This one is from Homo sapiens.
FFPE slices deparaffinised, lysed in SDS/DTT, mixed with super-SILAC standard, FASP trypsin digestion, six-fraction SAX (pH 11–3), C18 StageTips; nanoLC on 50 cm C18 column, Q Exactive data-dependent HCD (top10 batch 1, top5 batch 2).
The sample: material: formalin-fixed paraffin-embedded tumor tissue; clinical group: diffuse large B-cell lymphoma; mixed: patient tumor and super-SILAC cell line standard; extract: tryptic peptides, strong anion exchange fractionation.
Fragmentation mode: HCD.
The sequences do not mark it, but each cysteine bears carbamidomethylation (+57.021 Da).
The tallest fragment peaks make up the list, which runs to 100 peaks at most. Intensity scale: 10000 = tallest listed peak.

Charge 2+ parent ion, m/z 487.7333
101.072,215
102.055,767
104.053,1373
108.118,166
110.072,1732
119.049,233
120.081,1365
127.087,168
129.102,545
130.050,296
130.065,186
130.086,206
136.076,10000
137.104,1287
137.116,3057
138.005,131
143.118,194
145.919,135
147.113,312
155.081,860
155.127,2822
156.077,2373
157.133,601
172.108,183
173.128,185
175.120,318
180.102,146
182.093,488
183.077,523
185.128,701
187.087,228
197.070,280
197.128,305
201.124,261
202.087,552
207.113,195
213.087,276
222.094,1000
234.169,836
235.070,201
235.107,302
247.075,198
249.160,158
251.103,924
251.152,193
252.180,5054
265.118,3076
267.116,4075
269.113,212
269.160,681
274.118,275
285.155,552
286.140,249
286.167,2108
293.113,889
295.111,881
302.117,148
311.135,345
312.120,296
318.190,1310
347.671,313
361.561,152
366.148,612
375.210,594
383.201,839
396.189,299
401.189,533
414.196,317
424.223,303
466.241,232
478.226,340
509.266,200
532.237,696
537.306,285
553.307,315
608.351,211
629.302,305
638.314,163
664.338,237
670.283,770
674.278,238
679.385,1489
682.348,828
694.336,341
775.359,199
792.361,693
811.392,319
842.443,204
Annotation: 102.055 [immonium E] | 110.072 [immonium H] | 136.076 [immonium Y] | 156.077 [y1] | 265.118 [a2] | 269.160 [y2] | 285.155 [int. GIN] | 293.113 [b2] | 383.201 [y3] | 414.196 [int. EGIN] | 553.307 [y5] | 664.338 [y6-H2O] | 682.348 [y6] | 811.392 [y7]
Candidate peptides: {"YEEGINIH": 0.99}
PTMs: none | Molecular formula: C43H63N11O15 | Theoretical neutral mass: 973.4505 Da | Error: +1.6 ppm | From protein: Cleavage stimulation factor subunit 3 (CSTF3, Q12996) | Taxon: Homo sapiens | Order not fixed by the main ion series: G4-I5